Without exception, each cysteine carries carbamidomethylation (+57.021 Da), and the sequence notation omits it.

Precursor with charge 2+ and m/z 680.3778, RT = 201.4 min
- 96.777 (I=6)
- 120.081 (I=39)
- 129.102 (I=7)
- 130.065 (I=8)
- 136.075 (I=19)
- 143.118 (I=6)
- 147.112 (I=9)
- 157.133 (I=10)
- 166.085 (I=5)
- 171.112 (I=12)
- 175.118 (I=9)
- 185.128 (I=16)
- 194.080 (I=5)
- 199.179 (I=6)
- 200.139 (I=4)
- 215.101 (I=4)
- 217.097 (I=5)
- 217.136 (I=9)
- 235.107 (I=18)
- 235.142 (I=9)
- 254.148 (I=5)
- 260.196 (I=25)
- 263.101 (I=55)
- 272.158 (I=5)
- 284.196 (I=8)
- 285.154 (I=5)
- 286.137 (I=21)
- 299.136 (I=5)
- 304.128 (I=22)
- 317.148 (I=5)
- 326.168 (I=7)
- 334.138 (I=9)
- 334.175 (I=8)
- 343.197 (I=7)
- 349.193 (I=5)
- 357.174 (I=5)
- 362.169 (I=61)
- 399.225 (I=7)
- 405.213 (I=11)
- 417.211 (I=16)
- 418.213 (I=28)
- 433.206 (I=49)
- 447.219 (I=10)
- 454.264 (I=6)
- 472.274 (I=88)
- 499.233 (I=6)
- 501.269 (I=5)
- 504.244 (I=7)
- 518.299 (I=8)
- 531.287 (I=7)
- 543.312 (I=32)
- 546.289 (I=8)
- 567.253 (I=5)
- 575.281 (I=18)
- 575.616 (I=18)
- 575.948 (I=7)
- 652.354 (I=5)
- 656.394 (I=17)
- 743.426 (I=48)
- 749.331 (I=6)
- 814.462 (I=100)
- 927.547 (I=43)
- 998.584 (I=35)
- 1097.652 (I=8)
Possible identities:
1. FDVAIASLAPDLK [confident]
Formula: C63H102N14O19
Monoisotopic mass: 1358.7446 Da
Share of listed intensity explained: 74%
Bonds covered: 10 of 12
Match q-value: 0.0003
Peak identities: 147.112: y1; 260.196: y2; 472.274: y4; 543.312: y5; 656.394: y6; 743.426: y7; 814.462: y8; 927.547: y9; 998.584: y10; 1097.652: y11; 263.101: b2; 362.169: b3; 433.206: b4; 546.289: b5; 129.102: y1-H2O; 454.264: y4-H2O; 399.225: y8-NH3^2+; 235.107: a2; 334.175: a3; 405.213: a4; 518.299: a5; 143.118: int(VA-CO); 157.133: int(AI-CO); 171.112: int(VA); 185.128: int(AI); 215.101: int(DV); 254.148: int(IAS-H2O); 272.158: int(IAS); 284.196: int(VAI); 286.137: int(DVA); 326.168: int(PDL); 343.197: int(AIAS); 120.081: Imm-F

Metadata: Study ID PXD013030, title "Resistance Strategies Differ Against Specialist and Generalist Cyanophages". The sample: organism: Synechococcus; treatment: cyanophage infection. The sample was digested using trypsin. For these measurements the instrument was Q Exactive and fragmentation was done by HCD.